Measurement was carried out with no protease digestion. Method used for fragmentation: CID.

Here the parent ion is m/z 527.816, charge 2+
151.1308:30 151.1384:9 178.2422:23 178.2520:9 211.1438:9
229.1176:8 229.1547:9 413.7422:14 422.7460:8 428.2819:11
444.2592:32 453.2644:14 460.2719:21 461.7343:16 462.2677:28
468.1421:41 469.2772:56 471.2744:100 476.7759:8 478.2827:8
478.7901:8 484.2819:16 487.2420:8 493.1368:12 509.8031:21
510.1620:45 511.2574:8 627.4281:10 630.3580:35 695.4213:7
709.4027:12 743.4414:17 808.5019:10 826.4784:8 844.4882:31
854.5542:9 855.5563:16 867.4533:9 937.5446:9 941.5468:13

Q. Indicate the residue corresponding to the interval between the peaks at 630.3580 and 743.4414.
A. The gap amounts to 113.0834; the matching residue is leucine or isoleucine (L/I) at residue mass 113.0841.

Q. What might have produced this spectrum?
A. LPTINRLEV
Posterior probability: 0.99

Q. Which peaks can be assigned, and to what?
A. 630.3580 = y5+; 743.4414 = y6+; 844.4882 = y7+; 422.7460 = y7++; 941.5468 = y8+; 471.2744 = y8++; 211.1438 = b2+; 695.4213 = b6+; 808.5019 = b7+; 937.5446 = b8+; 469.2772 = b8++; 229.1176 = y2-H2O+; 826.4784 = y7-H2O+; 413.7422 = y7-H2O++; 462.2677 = y8-H2O++; 460.2719 = b8-H2O++

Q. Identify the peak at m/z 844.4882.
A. m/z 844.4882: y7+, the last 7 residues (TINRLEV), charge 1+.